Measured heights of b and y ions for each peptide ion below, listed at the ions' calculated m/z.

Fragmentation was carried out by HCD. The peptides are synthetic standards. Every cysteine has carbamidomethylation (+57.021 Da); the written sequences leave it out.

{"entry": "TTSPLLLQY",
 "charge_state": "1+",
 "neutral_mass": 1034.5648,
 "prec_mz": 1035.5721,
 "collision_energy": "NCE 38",
 "msms": {"182.081": [286, "y1"],"203.103": [286, "b2"],"290.135": [257, "b3"],"310.140": [571, "y2"],"387.187": [1000, "b4"],"423.224": [143, "y3"],"500.271": [743, "b5"],"613.356": [257, "b6"],"726.440": [29, "b7"],"746.445": [57, "y6"]}}

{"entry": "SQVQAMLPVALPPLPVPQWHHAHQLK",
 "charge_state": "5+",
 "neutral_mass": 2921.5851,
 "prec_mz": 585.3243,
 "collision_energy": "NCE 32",
 "msms": {"147.113": [30, "y1"],"216.098": [130, "b2"],"260.197": [40, "y2"],"315.166": [50, "b3"],"367.209": [20, "y6²⁺"],"388.255": [40, "y3"],"427.892": [60, "y10³⁺"],"443.225": [40, "b4"],"493.265": [30, "y12³⁺"],"514.262": [230, "b5"],"525.314": [60, "y4"],"528.778": [40, "y8²⁺"],"592.807": [20, "y9²⁺"],"595.662": [260, "y15³⁺"],"641.334": [1000, "y10²⁺"],"645.302": [200, "b6"],"690.868": [50, "y11²⁺"],"733.410": [80, "y6"],"739.394": [390, "y12²⁺"],"758.387": [140, "b7"],"795.936": [30, "y13²⁺"],"844.463": [70, "y14²⁺"],"870.469": [50, "y7"],"892.989": [300, "y15²⁺"],"949.531": [10, "y16²⁺"],"954.508": [20, "b9"],"1025.545": [80, "b10"],"1056.549": [40, "y8"],"1138.629": [20, "b11"],"1139.652": [20, "y20²⁺"],"1281.660": [70, "y10"],"1477.781": [20, "y12"]}}

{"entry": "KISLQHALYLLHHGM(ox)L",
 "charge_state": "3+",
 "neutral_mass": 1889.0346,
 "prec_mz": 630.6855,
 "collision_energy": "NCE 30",
 "msms": {"132.102": [127, "y1"],"242.186": [141, "b2"],"279.137": [56, "y2"],"329.218": [28, "b3"],"336.159": [56, "y3"],"354.214": [774, "b6²⁺"],"362.184": [28, "y6²⁺"],"389.732": [845, "b7²⁺"],"418.726": [28, "y7²⁺"],"446.274": [409, "b8²⁺"],"473.218": [451, "y4"],"527.806": [282, "b9²⁺"],"556.800": [56, "y9²⁺"],"570.361": [197, "b5"],"584.348": [197, "b10²⁺"],"592.318": [70, "y10²⁺"],"610.277": [338, "y5"],"640.890": [85, "b11²⁺"],"660.848": [155, "y11²⁺"],"707.420": [169, "b6"],"709.419": [113, "b12²⁺"],"723.361": [324, "y6"],"724.877": [85, "y12²⁺"],"777.949": [56, "b13²⁺"],"778.457": [183, "b7"],"781.419": [56, "y13²⁺"],"806.460": [42, "b14²⁺"],"824.935": [1000, "y14²⁺"],"836.445": [282, "y7"],"881.477": [437, "y15²⁺"],"891.541": [85, "b8"],"999.508": [394, "y8"],"1054.604": [42, "b9"],"1112.592": [254, "y9"],"1167.688": [28, "b10"],"1183.629": [141, "y10"],"1320.688": [28, "y11"]}}

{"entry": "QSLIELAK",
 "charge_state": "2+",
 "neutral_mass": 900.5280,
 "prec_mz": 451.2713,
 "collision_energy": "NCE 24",
 "msms": {"147.113": [30, "y1"],"216.098": [20, "b2"],"218.150": [40, "y2"],"287.184": [10, "y5²⁺"],"331.234": [70, "y3"],"343.726": [30, "y6²⁺"],"442.266": [1000, "b4"],"460.277": [260, "y4"],"573.361": [130, "y5"],"686.445": [70, "y6"],"773.477": [40, "y7"]}}

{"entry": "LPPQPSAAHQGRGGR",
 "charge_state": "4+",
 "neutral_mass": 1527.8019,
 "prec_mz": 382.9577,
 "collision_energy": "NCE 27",
 "msms": {"211.144": [50, "b2"],"256.472": [20, "y7³⁺"],"315.675": [20, "y6²⁺"],"365.192": [70, "y11³⁺"],"384.205": [70, "y7²⁺"],"419.723": [60, "y8²⁺"],"436.255": [10, "b4"],"440.229": [120, "y13³⁺"],"455.242": [80, "y9²⁺"],"472.580": [140, "y14³⁺"],"498.758": [70, "y10²⁺"],"547.284": [1000, "y11²⁺"],"611.313": [40, "y12²⁺"],"659.840": [20, "y13²⁺"]}}

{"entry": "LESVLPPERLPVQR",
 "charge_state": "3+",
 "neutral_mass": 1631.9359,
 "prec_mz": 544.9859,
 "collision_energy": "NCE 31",
 "msms": {"175.119": [30, "y1"],"243.134": [150, "b2"],"330.166": [30, "b3"],"384.746": [10, "y6²⁺"],"429.234": [20, "b4"],"497.793": [30, "y8²⁺"],"546.320": [460, "y9²⁺"],"602.862": [230, "y10²⁺"],"652.396": [100, "y11²⁺"],"695.912": [1000, "y12²⁺"],"760.433": [160, "y13²⁺"]}}

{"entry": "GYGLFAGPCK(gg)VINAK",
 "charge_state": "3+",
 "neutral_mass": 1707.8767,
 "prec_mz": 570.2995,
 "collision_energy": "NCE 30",
 "msms": {"147.113": [120, "y1"],"218.150": [150, "y2"],"221.092": [360, "b2"],"278.114": [440, "b3"],"332.193": [270, "y3"],"445.277": [250, "y4"],"473.761": [50, "y7²⁺"],"522.287": [760, "y8²⁺"],"544.345": [140, "y5"],"550.798": [1000, "y9²⁺"],"586.316": [710, "y10²⁺"],"659.850": [710, "y11²⁺"],"744.903": [490, "y13²⁺"],"786.483": [130, "y6"],"946.514": [100, "y7"],"1043.567": [360, "y8"],"1100.588": [610, "y9"],"1171.625": [230, "y10"]}}

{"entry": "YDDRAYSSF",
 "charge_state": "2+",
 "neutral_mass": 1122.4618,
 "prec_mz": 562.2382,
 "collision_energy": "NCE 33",
 "msms": {"166.086": [1000, "y1"],"253.118": [430, "y2"],"279.098": [60, "b2"],"340.150": [30, "y3"],"392.667": [20, "b6²⁺"],"394.124": [20, "b3"],"436.183": [10, "b7²⁺"],"550.226": [140, "b4"],"621.263": [170, "b5"],"730.352": [40, "y6"],"784.326": [330, "b6"],"845.379": [200, "y7"],"871.358": [330, "b7"],"958.390": [330, "b8"],"960.406": [240, "y8"]}}